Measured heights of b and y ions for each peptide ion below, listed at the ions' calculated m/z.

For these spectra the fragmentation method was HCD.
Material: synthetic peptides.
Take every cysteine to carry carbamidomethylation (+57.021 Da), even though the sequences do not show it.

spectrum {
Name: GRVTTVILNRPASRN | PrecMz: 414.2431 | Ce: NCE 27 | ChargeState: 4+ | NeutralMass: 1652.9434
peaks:
133.061 | 0.12 y1; 207.627 | 0.01 b4++; 214.130 | 0.01 b2; 313.198 | 0.02 b3; 347.537 | 0.01 y9+++; 350.696 | 0.04 y6++; 407.718 | 0.28 y7++; 464.260 | 0.90 y8++; 515.294 | 0.27 b5; 520.802 | 1.00 y9++;
544.284 | 0.06 y5; 570.336 | 0.15 y10++; 614.362 | 0.28 b6; 727.446 | 0.03 b7
}

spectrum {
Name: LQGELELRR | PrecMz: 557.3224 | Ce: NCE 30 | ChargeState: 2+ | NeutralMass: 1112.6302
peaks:
175.119 | 1.00 y1; 242.150 | 0.78 b2; 287.177 | 0.05 y4++; 299.171 | 0.17 b3; 343.719 | 0.42 y5++; 408.240 | 0.03 y6++; 428.214 | 0.19 b4; 436.751 | 0.32 y7++; 444.304 | 0.39 y3; 500.780 | 0.63 y8++;
573.347 | 0.11 y4; 670.341 | 0.05 b6; 686.431 | 0.28 y5; 815.473 | 0.03 y6; 872.495 | 0.80 y7; 939.526 | 0.61 b8
}

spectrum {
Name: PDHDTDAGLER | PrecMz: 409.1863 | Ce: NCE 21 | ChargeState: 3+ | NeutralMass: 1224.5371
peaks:
175.119 | 0.09 y1; 233.090 | 0.11 b4++; 237.637 | 0.11 y4++; 273.156 | 0.17 y5++; 283.614 | 0.16 b5++; 304.162 | 0.35 y2; 341.127 | 0.95 b6++; 376.646 | 0.37 b7++; 417.246 | 0.21 y3; 474.267 | 1.00 y4;
545.304 | 0.38 y5; 564.749 | 0.12 y10++; 566.221 | 0.10 b5; 660.331 | 0.26 y6; 681.247 | 0.32 b6; 752.285 | 0.11 b7; 809.306 | 0.13 b8
}

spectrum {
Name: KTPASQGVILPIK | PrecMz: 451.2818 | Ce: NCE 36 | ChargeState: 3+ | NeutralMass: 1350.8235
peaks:
147.113 | 0.49 y1; 230.150 | 0.04 b2; 260.197 | 0.15 y2; 327.203 | 0.04 b3; 357.250 | 1.00 y3; 385.214 | 0.03 b8++; 398.240 | 0.09 b4; 470.334 | 0.29 y4; 485.272 | 0.07 b5; 583.418 | 0.22 y5;
670.352 | 0.13 b7; 682.486 | 0.03 y6; 739.508 | 0.12 y7; 769.420 | 0.03 b8
}

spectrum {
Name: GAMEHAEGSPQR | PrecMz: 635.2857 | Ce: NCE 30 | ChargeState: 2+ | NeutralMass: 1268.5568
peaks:
129.066 | 0.01 b2; 175.119 | 0.12 y1; 260.106 | 0.17 b3; 389.149 | 0.05 b4; 400.230 | 0.18 y3; 441.215 | 0.88 y8++; 487.262 | 0.10 y4; 505.736 | 0.25 y9++; 526.208 | 0.39 b5; 544.284 | 0.46 y5;
571.256 | 0.37 y10++; 597.245 | 0.30 b6; 606.775 | 0.09 y11++; 673.326 | 0.66 y6; 726.288 | 0.18 b7; 744.363 | 1.00 y7; 783.309 | 0.05 b8; 870.341 | 0.15 b9; 881.422 | 0.56 y8; 1010.465 | 0.22 y9;
1095.452 | 0.05 b11
}

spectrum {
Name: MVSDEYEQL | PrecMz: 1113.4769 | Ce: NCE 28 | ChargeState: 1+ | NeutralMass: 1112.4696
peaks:
231.116 | 0.30 b2; 260.160 | 0.46 y2; 318.148 | 0.12 b3; 389.203 | 0.19 y3; 433.175 | 0.40 b4; 552.266 | 0.13 y4; 562.218 | 1.00 b5; 725.281 | 0.69 b6; 854.324 | 0.61 b7; 982.382 | 0.26 b8
}

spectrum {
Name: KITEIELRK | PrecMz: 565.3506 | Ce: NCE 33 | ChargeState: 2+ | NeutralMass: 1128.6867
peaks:
147.113 | 0.04 y1; 242.186 | 0.08 b2; 303.214 | 0.02 y2; 343.234 | 0.02 b3; 416.298 | 0.13 y3; 444.761 | 0.05 y7++; 472.277 | 0.02 b4; 492.298 | 0.04 b8++; 501.303 | 0.11 y8++; 545.341 | 0.08 y4;
658.425 | 0.15 y5; 714.403 | 0.01 b6; 787.467 | 0.16 y6; 888.515 | 1.00 y7; 983.588 | 0.03 b8; 1001.599 | 0.32 y8
}